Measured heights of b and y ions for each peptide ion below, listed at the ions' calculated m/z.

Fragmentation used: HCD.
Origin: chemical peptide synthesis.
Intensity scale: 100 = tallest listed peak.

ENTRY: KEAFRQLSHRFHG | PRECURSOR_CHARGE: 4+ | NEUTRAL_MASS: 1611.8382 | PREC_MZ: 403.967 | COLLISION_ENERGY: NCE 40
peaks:
- ion 981.501: 12 y8
- ion 853.443: 19 y7
- ion 769.410: 6 b12++
- ion 740.359: 70 y6
- ion 678.358: 52 y11++
- ion 653.327: 66 y5
- ion 642.839: 42 y10++
- ion 627.347: 27 b10++
- ion 569.305: 12 y9++
- ion 549.296: 10 b9++
- ion 516.268: 54 y4
- ion 495.588: 11 y12+++
- ion 491.254: 6 y8++
- ion 476.250: 12 b4
- ion 452.574: 25 y11+++
- ion 427.225: 10 y7++
- ion 418.567: 29 b10+++
- ion 370.683: 15 y6++
- ion 360.167: 29 y3
- ion 329.182: 5 b3
- ion 327.167: 25 y5++
- ion 258.145: 6 b2
- ion 213.098: 100 y2

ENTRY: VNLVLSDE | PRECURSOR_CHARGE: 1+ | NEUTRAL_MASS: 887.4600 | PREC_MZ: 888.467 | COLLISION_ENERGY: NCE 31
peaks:
- ion 562.272: 2 y5
- ion 539.355: 3 b5
- ion 463.203: 5 y4
- ion 426.271: 20 b4
- ion 350.119: 5 y3
- ion 327.203: 100 b3
- ion 263.087: 7 y2
- ion 214.119: 53 b2
- ion 148.060: 2 y1

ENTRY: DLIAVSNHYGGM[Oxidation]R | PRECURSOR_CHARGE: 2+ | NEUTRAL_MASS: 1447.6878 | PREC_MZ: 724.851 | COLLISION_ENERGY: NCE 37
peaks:
- ion 1107.500: 8 y10
- ion 1036.463: 8 y9
- ion 937.394: 18 y8
- ion 850.362: 4 y7
- ion 736.320: 6 y6
- ion 610.796: 2 y11++
- ion 599.261: 11 y5
- ion 554.254: 7 y10++
- ion 518.735: 4 y9++
- ion 512.308: 3 b5
- ion 469.201: 6 y8++
- ion 436.197: 11 y4
- ion 425.685: 2 y7++
- ion 413.239: 30 b4
- ion 379.176: 2 y3
- ion 368.663: 6 y6++
- ion 342.202: 78 b3
- ion 229.118: 100 b2
- ion 175.119: 15 y1

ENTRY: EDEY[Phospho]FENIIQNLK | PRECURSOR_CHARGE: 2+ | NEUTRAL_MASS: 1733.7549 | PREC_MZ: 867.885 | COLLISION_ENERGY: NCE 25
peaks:
- ion 1120.387: 12 b8
- ion 1118.620: 50 y9
- ion 971.552: 42 y8
- ion 842.509: 49 y7
- ion 728.466: 28 y6
- ion 617.149: 9 b4
- ion 615.382: 100 y5
- ion 502.298: 49 y4
- ion 374.240: 32 y3
- ion 374.119: 8 b3
- ion 260.197: 10 y2
- ion 147.113: 8 y1

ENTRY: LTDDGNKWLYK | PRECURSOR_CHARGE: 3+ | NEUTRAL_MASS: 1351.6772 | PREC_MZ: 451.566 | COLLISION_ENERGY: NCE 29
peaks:
- ion 1138.553: 2 y9
- ion 1023.526: 9 y8
- ion 930.432: 10 b8
- ion 908.499: 9 y7
- ion 851.477: 3 y6
- ion 737.434: 7 y5
- ion 620.304: 100 y10++
- ion 609.340: 13 y4
- ion 569.780: 42 y9++
- ion 512.267: 32 y8++
- ion 454.753: 19 y7++
- ion 426.242: 1 y6++
- ion 423.260: 10 y3
- ion 310.176: 32 y2
- ion 215.139: 12 b2
- ion 147.113: 36 y1

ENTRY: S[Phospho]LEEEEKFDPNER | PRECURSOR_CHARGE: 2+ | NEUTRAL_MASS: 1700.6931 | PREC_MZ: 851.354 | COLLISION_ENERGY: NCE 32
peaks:
- ion 1421.618: 1 y11
- ion 1292.575: 10 y10
- ion 1187.450: 4 b9
- ion 1163.533: 9 y9
- ion 1034.490: 13 y8
- ion 905.448: 15 y7
- ion 777.353: 24 y6
- ion 767.855: 5 y12++
- ion 711.313: 9 y11++
- ion 646.791: 12 y10++
- ion 630.284: 15 y5
- ion 582.270: 3 y9++
- ion 517.749: 2 y8++
- ion 515.257: 100 y4
- ion 453.227: 2 y7++
- ion 418.204: 1 y3
- ion 410.132: 3 b3
- ion 304.162: 1 y2
- ion 281.090: 2 b2
- ion 175.119: 6 y1

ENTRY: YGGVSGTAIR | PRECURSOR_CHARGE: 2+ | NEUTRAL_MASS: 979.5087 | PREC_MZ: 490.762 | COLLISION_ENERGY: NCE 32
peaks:
- ion 817.453: 61 y9
- ion 760.431: 33 y8
- ion 703.410: 11 y7
- ion 604.341: 100 y6
- ion 517.309: 25 y5
- ion 460.288: 4 y4
- ion 377.182: 2 b4
- ion 359.240: 3 y3
- ion 288.203: 2 y2
- ion 278.114: 39 b3
- ion 221.092: 26 b2
- ion 175.119: 12 y1

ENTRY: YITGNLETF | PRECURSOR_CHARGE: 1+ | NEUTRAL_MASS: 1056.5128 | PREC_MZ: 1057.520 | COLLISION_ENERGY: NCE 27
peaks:
- ion 892.441: 35 b8
- ion 791.393: 49 b7
- ion 781.373: 37 y7
- ion 680.325: 5 y6
- ion 662.351: 100 b6
- ion 549.267: 83 b5
- ion 509.261: 8 y4
- ion 435.224: 9 b4
- ion 396.177: 13 y3
- ion 378.202: 16 b3
- ion 277.155: 30 b2
- ion 267.134: 16 y2
- ion 166.086: 10 y1

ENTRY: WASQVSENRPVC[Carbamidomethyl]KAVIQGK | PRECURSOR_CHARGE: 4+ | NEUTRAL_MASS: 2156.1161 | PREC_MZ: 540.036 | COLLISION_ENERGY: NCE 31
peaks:
- ion 906.991: 5 y16++
- ion 903.508: 4 y8
- ion 842.962: 63 y15++
- ion 793.428: 100 y14++
- ion 749.912: 19 y13++
- ion 743.477: 6 y7
- ion 707.830: 3 b12++
- ion 685.390: 14 y12++
- ion 657.686: 24 y18+++
- ion 652.004: 15 b17+++
- ion 634.007: 31 y17+++
- ion 627.815: 4 b11++
- ion 615.382: 19 y6
- ion 609.317: 3 b16+++
- ion 604.996: 6 y16+++
- ion 562.310: 17 y15+++
- ion 544.345: 19 y5
- ion 529.287: 13 y14+++
- ion 457.263: 5 y12+++
- ion 452.258: 3 y8++
- ion 445.277: 16 y4
- ion 372.242: 5 y7++
- ion 345.156: 5 b3
- ion 332.193: 11 y3
- ion 258.124: 17 b2
- ion 204.134: 10 y2
- ion 147.113: 17 y1

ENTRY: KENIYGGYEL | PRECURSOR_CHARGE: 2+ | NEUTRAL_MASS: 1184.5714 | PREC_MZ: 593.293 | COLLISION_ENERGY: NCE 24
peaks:
- ion 1054.484: 100 b9
- ion 925.441: 93 b8
- ion 814.398: 2 y7
- ion 762.378: 49 b7
- ion 705.357: 13 b6
- ion 701.314: 25 y6
- ion 648.335: 39 b5
- ion 538.251: 12 y5
- ion 527.746: 21 b9++
- ion 485.272: 40 b4
- ion 481.229: 2 y4
- ion 463.224: 7 b8++
- ion 424.208: 6 y3
- ion 381.693: 4 b7++
- ion 372.188: 4 b3
- ion 353.182: 2 b6++
- ion 261.145: 23 y2
- ion 258.145: 4 b2
- ion 132.102: 66 y1

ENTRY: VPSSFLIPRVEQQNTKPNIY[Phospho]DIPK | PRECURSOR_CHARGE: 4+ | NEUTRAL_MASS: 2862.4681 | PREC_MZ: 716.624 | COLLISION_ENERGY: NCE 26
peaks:
- ion 1060.530: 4 y17++
- ion 1039.486: 16 y8
- ion 922.141: 45 y23+++
- ion 913.002: 4 b16++
- ion 889.790: 100 y22+++
- ion 874.111: 5 b22+++
- ion 860.779: 34 y21+++
- ion 848.954: 3 b15++
- ion 836.416: 15 b21+++
- ion 831.768: 27 y20+++
- ion 798.431: 3 b14++
- ion 798.074: 2 b20+++
- ion 782.745: 32 y19+++
- ion 745.051: 19 y18+++
- ion 744.429: 4 b7
- ion 707.356: 26 y17+++
- ion 631.345: 4 b6
- ion 584.294: 2 y9++
- ion 520.247: 12 y8++
- ion 518.261: 3 b5
- ion 371.193: 5 b4
- ion 357.250: 10 y3
- ion 284.160: 5 b3
- ion 244.166: 22 y2
- ion 197.128: 17 b2
- ion 147.113: 2 y1

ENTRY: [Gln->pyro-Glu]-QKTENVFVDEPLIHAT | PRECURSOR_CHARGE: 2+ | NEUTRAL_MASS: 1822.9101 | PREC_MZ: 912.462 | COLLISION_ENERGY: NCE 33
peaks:
- ion 1584.790: 1 y14
- ion 1496.763: 5 b13
- ion 1483.743: 1 y13
- ion 1383.679: 7 b12
- ion 1354.700: 5 y12
- ion 1270.595: 1 b11
- ion 1240.657: 6 y11
- ion 1173.542: 12 b10
- ion 1141.589: 30 y10
- ion 1044.500: 9 b9
- ion 994.520: 16 y9
- ion 929.473: 9 b8
- ion 895.452: 15 y8
- ion 852.933: 2 b15++
- ion 830.404: 10 b7
- ion 817.415: 5 b14++
- ion 780.425: 9 y7
- ion 683.336: 29 b6
- ion 651.382: 36 y6
- ion 584.267: 22 b5
- ion 470.225: 33 b4
- ion 441.246: 18 y4
- ion 341.182: 17 b3
- ion 328.162: 100 y3
- ion 240.134: 26 b2
- ion 191.103: 2 y2